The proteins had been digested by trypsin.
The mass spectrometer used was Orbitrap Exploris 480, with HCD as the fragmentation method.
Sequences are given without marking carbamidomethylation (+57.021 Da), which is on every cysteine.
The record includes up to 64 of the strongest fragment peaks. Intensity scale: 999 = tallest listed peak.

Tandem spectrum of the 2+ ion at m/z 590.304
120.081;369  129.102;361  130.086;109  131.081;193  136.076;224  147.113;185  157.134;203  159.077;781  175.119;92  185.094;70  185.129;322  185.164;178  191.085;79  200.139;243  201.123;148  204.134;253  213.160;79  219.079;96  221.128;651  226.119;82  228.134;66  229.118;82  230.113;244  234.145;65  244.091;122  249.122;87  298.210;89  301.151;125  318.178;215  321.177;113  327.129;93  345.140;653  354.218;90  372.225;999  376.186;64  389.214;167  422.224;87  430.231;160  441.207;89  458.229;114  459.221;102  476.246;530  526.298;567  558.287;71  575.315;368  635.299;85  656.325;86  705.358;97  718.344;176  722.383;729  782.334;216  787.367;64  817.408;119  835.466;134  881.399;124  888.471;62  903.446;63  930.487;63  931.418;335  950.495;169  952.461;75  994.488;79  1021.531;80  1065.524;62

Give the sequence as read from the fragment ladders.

From precursor m/z 590.304 and charge 2+, the neutral mass comes to 1178.593 Da.

y ladder as read from the C-terminus, with water plus a proton (19.018) as the base:
y1 147.113: +128.095 = K
y2 204.134: +57.021 = G
y3 318.178: +114.044 = N
y4 389.214: +71.036 = A
y5 476.246: +87.032 = S
y6 575.315: +99.069 = V
y7 722.383: +147.068 = F
y8 835.466: +113.083 = L/I
y9 950.495: +115.029 = D
y10 1021.531: +71.036 = A
Remaining mass between the last y ion and MH+: 158.07 = a gap (could be A + S, or G + T, in either order)

b series, read from the N-terminus, beginning at a proton (1.007):
b2 159.077: +158.070 = a gap (could be A + S, or G + T, in either order)
b3 230.113: +71.036 = A
b4 345.140: +115.027 = D
b5 458.229: +113.089 = L/I

From these steps alone: {158.070}ADLFVSANGK. Read L as L or I.

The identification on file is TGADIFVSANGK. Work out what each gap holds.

158.070 = TG (calculated 158.069)
The peptide's calculated mass is 1178.593 Da.

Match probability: 0.99
What each peak is: b2 (159.077), y7 (722.383), b4 (345.140), y5 (476.246), immonium F (120.081), y6 (575.315), y1-H2O (129.102), y2 (204.134), b3 (230.113), y3 (318.178), a2 (131.081), y1 (147.113), y9 (950.495), y4 (389.214), a5 (430.231), DI-CO internal (201.123), y8 (835.466), y3-NH3 (301.151), GAD internal (244.091), b5 (458.229), y1-NH3 (130.086), y5-NH3 (459.221), y7-NH3 (705.358), b4-H2O (327.129), DI internal (229.118), y10 (1021.531), y6-NH3 (558.287), DIF internal (376.186)